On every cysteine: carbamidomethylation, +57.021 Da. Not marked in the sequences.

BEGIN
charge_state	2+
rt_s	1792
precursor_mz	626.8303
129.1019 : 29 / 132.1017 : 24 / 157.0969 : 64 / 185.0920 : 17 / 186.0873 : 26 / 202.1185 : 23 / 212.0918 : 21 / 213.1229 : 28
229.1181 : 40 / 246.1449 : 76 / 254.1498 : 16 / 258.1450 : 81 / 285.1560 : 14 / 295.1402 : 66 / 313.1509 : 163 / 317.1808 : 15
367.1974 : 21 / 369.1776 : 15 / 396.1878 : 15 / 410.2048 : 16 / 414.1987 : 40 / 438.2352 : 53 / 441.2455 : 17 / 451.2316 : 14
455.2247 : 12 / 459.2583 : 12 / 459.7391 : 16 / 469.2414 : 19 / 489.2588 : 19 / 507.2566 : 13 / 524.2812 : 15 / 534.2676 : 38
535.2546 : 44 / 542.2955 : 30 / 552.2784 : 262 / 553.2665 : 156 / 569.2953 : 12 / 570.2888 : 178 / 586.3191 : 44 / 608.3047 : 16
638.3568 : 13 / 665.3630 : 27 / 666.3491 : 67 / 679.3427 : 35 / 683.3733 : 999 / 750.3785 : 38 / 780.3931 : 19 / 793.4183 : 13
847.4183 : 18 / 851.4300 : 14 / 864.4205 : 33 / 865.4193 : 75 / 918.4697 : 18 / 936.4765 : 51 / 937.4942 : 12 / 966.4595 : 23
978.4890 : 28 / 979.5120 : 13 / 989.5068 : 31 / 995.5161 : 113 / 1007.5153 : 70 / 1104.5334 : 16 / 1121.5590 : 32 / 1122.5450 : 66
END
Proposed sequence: GVTPSQPPTAANL (confidence 99%)
Mods: none | Calculated mass: 1251.6459 Da | Share of listed intensity explained: 81% | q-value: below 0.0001 | Protein's organism: Ferrimicrobium acidiphilum | Measured neutral mass: 1251.646 Da | Termini: one end was not made by the enzyme
Fragment annotation:
ion	m/z
a2	129.1019
y1	132.1017
b2	157.0969
internal PS	185.0920
internal AN	186.0873
y2-NH3	229.1181
y2	246.1449
b3	258.1450
internal PSQ-H2O	295.1402
internal PSQ	313.1509
y3	317.1808
internal PPTA	367.1974
internal PSQP	410.2048
internal TPSQ	414.1987
internal PPTAA	438.2352
internal PTAAN	455.2247
internal PSQPP	507.2566
a6	542.2955
b6-H2O	552.2784
b6-NH3	553.2665
y6-NH3	569.2953
b6	570.2888
y6	586.3191
internal PSQPPT	608.3047
y7-H2O	665.3630
y7-NH3	666.3491
y7	683.3733
y8-H2O	793.4183
b10-H2O	918.4697
b10	936.4765
y10-NH3	978.4890
b11-H2O	989.5068
y10	995.5161
b11	1007.5153
b12-NH3	1104.5334
b12	1121.5590

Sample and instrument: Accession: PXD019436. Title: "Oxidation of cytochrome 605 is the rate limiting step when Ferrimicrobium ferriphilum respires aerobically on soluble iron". Sample: Ferrimicrobium acidiphilum DSM 19497. The protein sample was treated with trypsin for digestion. Setup: Orbitrap Fusion, HCD.